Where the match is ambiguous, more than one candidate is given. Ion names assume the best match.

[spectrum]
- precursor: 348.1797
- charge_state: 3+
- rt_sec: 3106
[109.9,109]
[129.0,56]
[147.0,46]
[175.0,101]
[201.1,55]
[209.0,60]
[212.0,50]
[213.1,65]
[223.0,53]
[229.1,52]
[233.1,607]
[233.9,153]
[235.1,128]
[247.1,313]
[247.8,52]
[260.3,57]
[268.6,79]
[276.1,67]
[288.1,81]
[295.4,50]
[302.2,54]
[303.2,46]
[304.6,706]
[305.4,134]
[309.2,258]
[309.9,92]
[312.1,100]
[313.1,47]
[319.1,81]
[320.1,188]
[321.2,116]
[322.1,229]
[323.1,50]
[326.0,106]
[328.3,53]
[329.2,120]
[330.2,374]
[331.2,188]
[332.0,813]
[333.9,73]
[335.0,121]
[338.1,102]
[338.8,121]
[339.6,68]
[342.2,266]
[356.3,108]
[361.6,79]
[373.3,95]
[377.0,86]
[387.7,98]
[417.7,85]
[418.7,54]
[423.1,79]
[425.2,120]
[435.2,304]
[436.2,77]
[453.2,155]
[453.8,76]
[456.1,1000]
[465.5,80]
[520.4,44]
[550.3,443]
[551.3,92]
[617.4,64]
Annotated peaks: y1 at 175.0, b2 at 209.0, b4++ at 247.1, b5++ at 304.6, y2 at 322.1, b3-H2O at 338.1, p-H2O+++ at 342.2, b3 at 356.3, y6++ at 417.7, y3 at 435.2, y3 isotope at 436.2, y7++ at 453.2, y4 at 550.3, y4 isotope at 551.3
Plausible peptides: {"HAFHDIFR": "secure, 99%"}
PTMs: none
Molecular formula: C49H67N15O11
Theoretical neutral mass: 1041.5144 Da
Mass error: +2.7 ppm
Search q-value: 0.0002
Taxon: Acidithiobacillus caldus
Neutral mass: 1041.517 Da
Residues the ladder does not order: none

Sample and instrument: Organism(s): Acidithiobacillus caldus. Conditions of this sample: strain: DSM 8584; genome: GCF_000175575.2; setting: axenic continuous culture, 38 °C; medium: Mackintosh basal salt medium with 5 mM potassium tetrathionate, pH 2.0. Protease used: trypsin. The measurements used LTQ Orbitrap Elite as the mass spectrometer and CID for fragmentation. Fragment m/z values are accurate only to about 0.5.